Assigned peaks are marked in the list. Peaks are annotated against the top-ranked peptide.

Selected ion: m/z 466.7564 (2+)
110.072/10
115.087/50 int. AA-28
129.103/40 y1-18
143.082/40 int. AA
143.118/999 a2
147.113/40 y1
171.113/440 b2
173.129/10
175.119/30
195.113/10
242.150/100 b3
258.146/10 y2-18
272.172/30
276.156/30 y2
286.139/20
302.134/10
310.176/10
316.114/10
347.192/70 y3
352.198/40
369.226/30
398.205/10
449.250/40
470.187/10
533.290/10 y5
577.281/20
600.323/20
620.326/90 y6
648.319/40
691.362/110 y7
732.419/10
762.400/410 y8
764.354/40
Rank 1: AVAASSVAEK (almost certain)
Intensity explained: 86%
Protein's organism: Mus musculus
Stretches of unproven order: A1-V2, S6-V7

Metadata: Organism: Mus musculus. The sample: material: brain. Proteolytic enzyme: trypsin. Source instrument: Q Exactive.